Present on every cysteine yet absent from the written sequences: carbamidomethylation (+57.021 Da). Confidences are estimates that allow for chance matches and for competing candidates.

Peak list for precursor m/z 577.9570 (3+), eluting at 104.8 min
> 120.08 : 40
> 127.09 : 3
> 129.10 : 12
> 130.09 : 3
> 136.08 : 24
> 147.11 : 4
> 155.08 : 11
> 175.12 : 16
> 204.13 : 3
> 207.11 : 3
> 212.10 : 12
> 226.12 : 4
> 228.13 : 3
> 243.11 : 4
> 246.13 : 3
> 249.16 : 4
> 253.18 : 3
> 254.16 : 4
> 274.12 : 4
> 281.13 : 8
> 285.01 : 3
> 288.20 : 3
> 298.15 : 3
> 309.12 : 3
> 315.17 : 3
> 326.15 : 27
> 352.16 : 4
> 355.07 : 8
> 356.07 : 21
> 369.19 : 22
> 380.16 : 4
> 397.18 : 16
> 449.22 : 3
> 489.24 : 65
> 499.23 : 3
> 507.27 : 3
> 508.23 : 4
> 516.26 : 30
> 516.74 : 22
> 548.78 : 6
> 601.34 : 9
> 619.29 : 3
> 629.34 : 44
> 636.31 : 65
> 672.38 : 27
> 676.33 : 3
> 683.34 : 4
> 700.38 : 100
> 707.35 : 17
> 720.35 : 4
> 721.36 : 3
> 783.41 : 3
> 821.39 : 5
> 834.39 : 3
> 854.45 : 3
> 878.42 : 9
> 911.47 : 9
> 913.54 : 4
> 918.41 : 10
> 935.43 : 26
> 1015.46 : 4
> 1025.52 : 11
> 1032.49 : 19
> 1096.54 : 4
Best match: RPDFIAPGGNAFGQRE
ID confidence: very high
Chemical formula: C76H114N24O23
Error: +0.2 ppm
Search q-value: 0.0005
Specificity: one end was not made by the enzyme
Peak assignments:
489.24	y4
636.31	y5
707.35	y6
821.39	y7
878.42	y8
935.43	y9
1032.49	y10
516.74	y10^2+
254.16	b2
369.19	b3
516.26	b4
629.34	b5
700.38	b6
854.45	b8
911.47	b9
1025.52	b10
1096.54	b11
548.78	b11^2+
619.29	y5-17
918.41	y9-17
1015.46	y10-17
508.23	y10-17^2+
352.16	b3-17
499.23	b4-17
601.34	a5
672.38	a6
127.09	int(PG-28)
155.08	int(PG)
212.10	int(PGG)
226.12	int(APG)
243.11	int(GNA)
326.15	int(PGGN)
397.18	int(PGGNA)
120.08	imm(F)

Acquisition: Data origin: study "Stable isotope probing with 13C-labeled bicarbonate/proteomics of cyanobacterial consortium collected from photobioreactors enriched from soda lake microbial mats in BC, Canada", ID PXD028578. The sample was prepared from Phormidium sp. OSCR. Sample conditions: material: cell pellet; treatment: 13C-bicarbonate (2% 13C); setting: stirred photobioreactor, 16:8 h light:dark. The proteins were cleaved with trypsin. Data were collected with HCD fragmentation on Q Exactive.